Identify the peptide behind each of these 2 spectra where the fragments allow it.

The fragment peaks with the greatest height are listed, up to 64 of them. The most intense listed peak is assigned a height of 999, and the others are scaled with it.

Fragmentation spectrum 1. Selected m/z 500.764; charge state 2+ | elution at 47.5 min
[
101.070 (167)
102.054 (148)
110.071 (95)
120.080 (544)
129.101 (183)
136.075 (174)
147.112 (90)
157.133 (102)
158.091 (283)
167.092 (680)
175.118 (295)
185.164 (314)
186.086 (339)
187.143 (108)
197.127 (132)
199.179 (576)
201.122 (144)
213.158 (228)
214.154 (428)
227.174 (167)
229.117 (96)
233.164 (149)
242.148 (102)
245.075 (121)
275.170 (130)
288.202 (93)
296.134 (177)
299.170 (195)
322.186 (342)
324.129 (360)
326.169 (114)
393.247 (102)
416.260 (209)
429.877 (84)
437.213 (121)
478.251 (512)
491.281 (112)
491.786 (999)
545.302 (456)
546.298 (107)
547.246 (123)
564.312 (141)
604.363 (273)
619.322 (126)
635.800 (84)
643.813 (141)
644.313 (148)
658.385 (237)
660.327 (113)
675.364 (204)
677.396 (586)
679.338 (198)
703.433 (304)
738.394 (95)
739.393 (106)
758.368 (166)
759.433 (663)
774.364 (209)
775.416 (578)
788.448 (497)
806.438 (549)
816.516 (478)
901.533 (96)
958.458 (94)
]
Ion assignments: 175.12 -> y1 +R, 322.19 -> y2 +F, 564.31 -> y4 +IE, 677.40 -> y5 +L, 806.44 -> y6 +E, 324.13 -> b2 +H[Carbamidomethyl]E, 437.21 -> b3 +L, 679.34 -> b5 +IE, 158.09 -> y1-NH3, 546.30 -> y4-H2O, 167.09 -> a1, 296.13 -> a2, 102.05 -> immonium E, 110.07 -> immonium H, 120.08 -> immonium F
Top candidate: H[Carbamidomethyl]ELIEFR 55%; else [Carbamidomethyl]-HELIEFR 35%
Same sequence; the site is what is uncertain.
Protein match: Clathrin heavy chain 1 (CLTC, Q00610) | Residues: 1502-1508 | Species: Homo sapiens | Neutral mass: 999.513 Da

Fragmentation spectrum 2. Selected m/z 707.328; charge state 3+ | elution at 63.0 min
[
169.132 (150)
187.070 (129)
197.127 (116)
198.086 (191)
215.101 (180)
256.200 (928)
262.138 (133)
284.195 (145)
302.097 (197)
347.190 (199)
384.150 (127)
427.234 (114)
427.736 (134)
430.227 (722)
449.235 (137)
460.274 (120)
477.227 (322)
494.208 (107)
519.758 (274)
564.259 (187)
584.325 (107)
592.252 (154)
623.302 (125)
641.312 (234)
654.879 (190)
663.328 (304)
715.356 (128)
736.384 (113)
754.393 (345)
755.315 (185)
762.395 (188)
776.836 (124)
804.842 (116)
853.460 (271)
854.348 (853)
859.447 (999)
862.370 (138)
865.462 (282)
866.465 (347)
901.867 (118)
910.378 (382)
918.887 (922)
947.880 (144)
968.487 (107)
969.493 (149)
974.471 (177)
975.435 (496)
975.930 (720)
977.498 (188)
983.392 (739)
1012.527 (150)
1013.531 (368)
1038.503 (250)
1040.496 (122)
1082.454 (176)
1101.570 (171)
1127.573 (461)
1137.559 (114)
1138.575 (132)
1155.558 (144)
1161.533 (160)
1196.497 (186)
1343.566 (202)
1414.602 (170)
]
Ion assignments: 262.14 -> y2 +DK, 477.23 -> y4 +SQ, 592.25 -> y5 +D, 854.35 -> y7 +FD, 983.39 -> y8 +E, 1082.45 -> y9 +V, 1196.50 -> y10 +N, 1343.57 -> y11 +F, 1414.60 -> y12 +A, 804.84 -> y14++ +GH, 918.89 -> y16++ +NN, 975.44 -> y17++ +L, 284.20 -> b2 +[Carbamidomethyl]-IL, 1038.50 -> b9, 519.76 -> b9++, 910.38 -> y16-NH3++, 256.20 -> a2, 975.93 -> y17++ isotope
Top candidate: [Carbamidomethyl]-ILNNGHAFNVEFDDSQDK 65%; else none of these 35%
Neutral mass: 2118.962 Da

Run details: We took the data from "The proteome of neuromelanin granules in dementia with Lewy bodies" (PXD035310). Organism of origin: Homo sapiens. Protease for the digest: trypsin. Mass spectrometer Orbitrap Fusion Lumos, fragmentation HCD.